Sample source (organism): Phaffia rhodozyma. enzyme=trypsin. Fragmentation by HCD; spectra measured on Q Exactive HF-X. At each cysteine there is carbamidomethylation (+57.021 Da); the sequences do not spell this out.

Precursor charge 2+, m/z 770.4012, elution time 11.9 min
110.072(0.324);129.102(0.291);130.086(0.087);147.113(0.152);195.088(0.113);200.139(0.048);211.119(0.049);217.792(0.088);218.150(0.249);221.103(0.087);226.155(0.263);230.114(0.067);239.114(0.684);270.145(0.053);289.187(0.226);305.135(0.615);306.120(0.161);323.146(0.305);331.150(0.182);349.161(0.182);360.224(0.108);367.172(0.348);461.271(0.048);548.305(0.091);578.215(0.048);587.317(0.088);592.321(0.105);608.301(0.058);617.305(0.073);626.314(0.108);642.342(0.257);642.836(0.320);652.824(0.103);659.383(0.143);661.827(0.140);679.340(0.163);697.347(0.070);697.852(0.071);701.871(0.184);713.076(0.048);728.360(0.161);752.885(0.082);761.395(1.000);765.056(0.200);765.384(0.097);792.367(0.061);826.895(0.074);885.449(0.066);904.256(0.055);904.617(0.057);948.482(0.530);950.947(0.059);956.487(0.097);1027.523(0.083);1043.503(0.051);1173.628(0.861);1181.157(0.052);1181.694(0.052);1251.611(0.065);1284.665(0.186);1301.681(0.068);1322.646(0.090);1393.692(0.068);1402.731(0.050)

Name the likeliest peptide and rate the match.
HTQPKPTAMSTAAAK
How sure: 0.99
Competing matches: none close

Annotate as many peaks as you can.
761.395 = p-H2O++ | 1173.628 = y12 | 239.114 = b2 | 948.482 = y10 | 367.172 = b3 | 110.072 = Imm-H | 642.836 = y13-NH3++ | 129.102 = y1-H2O | 226.155 = PK internal | 642.342 = y13-H2O++ | 218.150 = y2 | 289.187 = y3 | 1284.665 = y13-NH3 | 701.871 = y14++ | 349.161 = b3-H2O | 679.340 = y7 | 147.113 = y1 | 661.827 = b13++ | 360.224 = y4 | 626.314 = b12++ | 592.321 = b5 | 652.824 = b13-H2O++ | 548.305 = y6 | 1322.646 = b13 | 587.317 = y12++ | 221.103 = b2-H2O | 130.086 = y1-NH3 | 617.305 = b12-H2O++ | 697.852 = b14++ M+1 | 697.347 = b14++ | 1393.692 = b14 | 1301.681 = y13 | 230.114 = TQ internal | 1251.611 = b12 | 270.145 = PTA internal | 1402.731 = y14 | 211.119 = a2 | 200.139 = y2-H2O | 461.271 = y5

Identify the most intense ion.
The ion observed at m/z 761.395 is p-H2O++. It represents the whole peptide after loss of water.

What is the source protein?
DNA replication factor/protein phosphatase inhibitor SET/SPR-2 (A0A0F7SWA8), residues 12 to 26.

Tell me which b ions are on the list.
b2, b3, b5, b12, b13 and b14.